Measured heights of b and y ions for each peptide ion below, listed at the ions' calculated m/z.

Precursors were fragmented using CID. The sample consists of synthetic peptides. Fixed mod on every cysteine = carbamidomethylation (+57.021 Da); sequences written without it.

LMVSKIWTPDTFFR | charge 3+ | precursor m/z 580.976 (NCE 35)
245.1318,"163" <b2>
344.2002,"35" <b3>
391.6952,"430" <y6 2+>
429.7489,"12" <b7 2+>
431.2323,"12" <b4>
442.2191,"81" <y7 2+>
469.2558,"12" <y3>
480.2728,"70" <b8 2+>
528.7991,"23" <b9 2+>
559.3272,"12" <b5>
570.3035,"58" <y4>
655.8482,"35" <y10 2+>
672.4113,"12" <b6>
685.3304,"35" <y5>
699.3643,"290" <y11 2+>
748.8984,"999" <y12 2+>
782.3832,"244" <y6>
783.9049,"105" <b13 2+>
814.4187,"128" <y13 2+>
858.4906,"46" <b7>
883.4308,"35" <y7>
959.5383,"128" <b8>
1069.5101,"12" <y8>

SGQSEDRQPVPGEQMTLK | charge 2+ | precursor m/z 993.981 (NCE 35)
361.2445,"30" <y3>
492.2850,"30" <y4>
542.7545,"30" <b10 2+>
604.2209,"30" <b6>
620.3436,"60" <y5>
684.3129,"10" <b13 2+>
692.3743,"160" <y12 2+>
748.3422,"10" <b14 2+>
749.3862,"20" <y6>
749.8878,"60" <y13 2+>
760.3220,"80" <b7>
806.4077,"20" <y7>
813.8625,"20" <b15 2+>
814.4091,"20" <y14 2+>
857.9250,"10" <y15 2+>
864.3863,"40" <b16 2+>
888.3806,"130" <b8>
903.4604,"709" <y8>
920.9283,"60" <b17 2+>
921.9543,"20" <y16 2+>
950.4651,"10" <y17 2+>
985.4333,"180" <b9>
1084.5018,"999" <b10>
1099.5817,"120" <y10>
1181.5546,"30" <b11>
1238.5760,"20" <b12>
1367.6187,"110" <b13>
1383.7413,"70" <y12>
1495.6771,"30" <b14>
1498.7682,"10" <y13>
1626.7177,"40" <b15>
1627.8108,"50" <y14>
1727.7654,"20" <b16>
1840.8494,"10" <b17>

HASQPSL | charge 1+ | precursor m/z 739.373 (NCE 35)
209.1033,"90" <b2>
219.1339,"30" <y2>
296.1353,"70" <b3>
316.1867,"819" <y3>
424.1939,"999" <b4>
444.2453,"130" <y4>
521.2466,"40" <b5>
531.2773,"100" <y5>
602.3144,"30" <y6>
608.2787,"140" <b6>

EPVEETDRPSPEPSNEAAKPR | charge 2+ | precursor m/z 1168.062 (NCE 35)
400.2667,"10" <y3>
542.3409,"120" <y5>
671.3835,"30" <y6>
768.3999,"999" <y14 2+>
785.4265,"20" <y7>
800.3309,"20" <b7>
825.9133,"30" <y15 2+>
876.4372,"170" <y16 2+>
932.9134,"20" <b17 2+>
940.9585,"180" <y17 2+>
956.4319,"50" <b8>
969.5112,"430" <y9>
1005.4798,"40" <y18 2+>
1055.0140,"140" <y19 2+>
1081.0059,"30" <b20 2+>
1103.5404,"869" <y20 2+>
1140.5167,"40" <b10>
1195.6066,"50" <y11>
1237.5696,"20" <b11>
1282.6385,"10" <y12>
1366.6121,"180" <b12>
1379.6914,"140" <y13>
1535.7925,"40" <y14>
1664.7399,"20" <b15>
1793.7825,"40" <b16>
1935.8567,"10" <b18>

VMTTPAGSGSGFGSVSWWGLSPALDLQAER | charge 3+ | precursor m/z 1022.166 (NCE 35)
332.1638,"20" <b3>
375.1987,"50" <y3>
433.2115,"30" <b4>
503.2572,"60" <y4>
506.7747,"230" <y9 2+>
550.2908,"100" <y10 2+>
601.3014,"40" <b6>
606.8328,"10" <y11 2+>
616.3413,"100" <y5>
635.3435,"50" <y12 2+>
658.3229,"20" <b7>
728.3832,"180" <y13 2+>
731.3682,"210" <y6>
745.3549,"70" <b8>
802.3763,"60" <b9>
821.4229,"80" <y14 2+>
844.4523,"110" <y7>
864.9388,"150" <y15 2+>
889.4084,"140" <b10>
914.4730,"60" <y16 2+>
915.4894,"80" <y8>
946.4299,"60" <b11>
957.9891,"70" <y17 2+>
986.4998,"130" <y18 2+>
1012.5422,"999" <y9>
1060.0339,"20" <y19 2+>
1088.5447,"70" <y20 2+>
1093.4983,"130" <b12>
1099.5742,"639" <y10>
1150.5198,"50" <b13>
1160.5715,"70" <y22 2+>
1204.0875,"30" <y23 2+>
1212.6583,"80" <y11>
1232.5983,"70" <y24 2+>
1237.5518,"30" <b14>
1268.1168,"20" <y25 2+>
1269.6797,"340" <y12>
1316.6432,"180" <y26 2+>
1336.6201,"250" <b15>
1367.1670,"30" <y27 2+>
1423.6522,"100" <b16>
1455.7590,"70" <y13>
1609.7316,"180" <b17>
1795.8108,"80" <b18>
1852.8323,"30" <b19>
1965.9164,"50" <b20>

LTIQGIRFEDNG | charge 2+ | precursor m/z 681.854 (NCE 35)
215.1390,"50" <b2>
305.1092,"90" <y3>
328.2231,"20" <b3>
369.1643,"10" <y6 2+>
391.7478,"20" <b7 2+>
434.1518,"50" <y4>
454.2170,"20" <y8 2+>
456.2816,"150" <b4>
465.2820,"10" <b8 2+>
513.3031,"70" <b5>
518.2463,"120" <y9 2+>
529.8033,"80" <b9 2+>
574.7884,"609" <y10 2+>
581.2202,"340" <y5>
587.3168,"470" <b10 2+>
625.3122,"260" <y11 2+>
626.3872,"310" <b6>
644.3383,"999" <b11 2+>
737.3213,"659" <y6>
782.4883,"490" <b7>
850.4053,"190" <y7>
907.4268,"909" <y8>
929.5567,"200" <b8>
1035.4854,"380" <y9>
1058.5994,"400" <b9>
1148.5695,"140" <y10>
1173.6262,"250" <b10>
1249.6172,"10" <y11>

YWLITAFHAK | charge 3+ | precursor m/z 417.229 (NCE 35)
147.1128,"30" <y1>
218.1499,"20" <y2>
251.6423,"30" <y4 2+>
287.1608,"70" <y5 2+>
337.6847,"160" <y6 2+>
350.1499,"589" <b2>
355.2088,"60" <y3>
394.2267,"220" <y7 2+>
450.7687,"999" <y8 2+>
463.2340,"90" <b3>
502.2773,"200" <y4>
543.8083,"450" <y9 2+>
552.2873,"20" <b9 2+>
573.3143,"200" <y5>
576.3181,"60" <b4>
674.3621,"589" <y6>
677.3657,"20" <b5>
748.4028,"10" <b6>
787.4461,"70" <y7>

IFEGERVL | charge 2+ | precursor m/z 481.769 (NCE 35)
231.1703,"30" <y2>
261.1598,"440" <b2>
351.6927,"10" <y6 2+>
366.6874,"40" <b6 2+>
387.2714,"50" <y3>
390.2024,"150" <b3>
416.2216,"330" <b7 2+>
425.2269,"140" <y7 2+>
447.2238,"30" <b4>
516.3140,"30" <y4>
573.3355,"340" <y5>
576.2664,"20" <b5>
702.3781,"999" <y6>
732.3675,"30" <b6>
831.4359,"120" <b7>
849.4465,"90" <y7>

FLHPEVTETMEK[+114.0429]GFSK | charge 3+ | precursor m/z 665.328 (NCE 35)
234.1448,"143" <y2>
248.1394,"13" <b4 2+>
261.1598,"104" <b2>
312.6606,"26" <b5 2+>
340.6899,"52" <y5 2+>
362.1949,"39" <b6 2+>
381.2133,"130" <y3>
398.2187,"532" <b3>
405.2112,"39" <y6 2+>
412.7187,"39" <b7 2+>
438.2347,"532" <y4>
470.7315,"221" <y7 2+>
477.2400,"65" <b8 2+>
495.2714,"39" <b4>
521.2553,"324" <y8 2+>
527.7639,"272" <b9 2+>
585.7766,"78" <y9 2+>
593.2841,"104" <b10 2+>
624.3140,"78" <b5>
636.3005,"39" <y10 2+>
657.8054,"78" <b11 2+>
680.3726,"428" <y5>
685.8347,"78" <y11 2+>
723.3824,"143" <b6>
750.3560,"52" <y12 2+>
778.8743,"311" <b12 2+>
798.8823,"999" <y13 2+>
807.3851,"91" <b13 2+>
809.4152,"519" <y6>
824.4301,"104" <b7>
867.4118,"506" <y14 2+>
880.9193,"324" <b14 2+>
924.4352,"363" <b15 2+>
940.4557,"324" <y7>
953.4727,"221" <b8>
1041.5033,"130" <y8>
1054.5204,"234" <b9>
1170.5459,"26" <y9>
1185.5609,"78" <b10>
1314.6035,"104" <b11>

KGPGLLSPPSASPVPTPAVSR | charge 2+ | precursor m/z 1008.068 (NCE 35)
453.2820,"30" <b5>
467.7715,"20" <b10 2+>
529.3093,"60" <y5>
566.3661,"60" <b6>
653.3981,"210" <b7>
681.8724,"220" <y14 2+>
727.4097,"210" <y7>
750.4509,"20" <b8>
877.4960,"10" <b19 2+>
915.5096,"110" <y19 2+>
923.5309,"150" <y9>
934.5356,"30" <b10>
944.0204,"180" <y20 2+>
1010.5629,"20" <y10>
1081.6000,"40" <y11>
1092.6047,"50" <b12>
1168.6321,"60" <y12>
1265.6848,"150" <y13>
1288.7260,"120" <b14>
1362.7375,"999" <y14>
1449.7697,"350" <y15>
1486.8264,"30" <b16>
1562.8536,"110" <y16>

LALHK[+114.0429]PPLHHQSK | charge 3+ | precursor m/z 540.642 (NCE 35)
185.1284,"147" <b2>
218.1394,"16" <b4 2+>
234.1448,"49" <y2>
298.2125,"33" <b3>
318.6642,"98" <y5 2+>
339.2083,"33" <b5 2+>
362.2034,"49" <y3>
375.2063,"16" <y6 2+>
387.7347,"82" <b6 2+>
423.7327,"66" <y7 2+>
435.2714,"180" <b4>
436.2610,"82" <b7 2+>
472.2591,"508" <y8 2+>
492.8031,"246" <b8 2+>
499.2623,"229" <y4>
561.3325,"131" <b9 2+>
593.3280,"753" <y9 2+>
629.8620,"164" <b10 2+>
636.3212,"229" <y5>
661.8574,"999" <y10 2+>
677.4093,"229" <b5>
693.8913,"147" <b11 2+>
718.3995,"622" <y11 2+>
737.4073,"279" <b12 2+>
749.4053,"49" <y6>
753.9180,"164" <y12 2+>
774.4621,"33" <b6>
846.4581,"82" <y7>
943.5108,"213" <y8>
984.5989,"33" <b8>

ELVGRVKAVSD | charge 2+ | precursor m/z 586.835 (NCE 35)
221.0768,"434" <y2>
243.1339,"304" <b2>
320.1452,"130" <y3>
327.7003,"87" <b6 2+>
342.2024,"130" <b3>
387.7271,"87" <y7 2+>
391.1823,"130" <y4>
391.7478,"43" <b7 2+>
399.2238,"174" <b4>
416.2378,"130" <y8 2+>
427.2664,"174" <b8 2+>
465.7720,"652" <y9 2+>
476.8005,"521" <b9 2+>
519.2773,"565" <y5>
520.3166,"999" <b10 2+>
522.3140,"565" <y10 2+>
555.3250,"521" <b5>
618.3457,"87" <y6>
654.3933,"261" <b6>
774.4468,"348" <y7>
782.4883,"912" <b7>
831.4683,"521" <y8>
853.5254,"521" <b8>
930.5367,"391" <y9>
952.5938,"391" <b9>

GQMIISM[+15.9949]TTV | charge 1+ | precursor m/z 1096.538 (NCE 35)
430.2119,"114" <b4>
467.2170,"68" <y4>
543.2960,"250" <b5>
554.2490,"261" <y5>
630.3279,"136" <b6>
667.3331,"284" <y6>
777.3633,"488" <b7>
780.4172,"170" <y7>
878.4110,"624" <b8>
911.4576,"159" <y8>
979.4587,"999" <b9>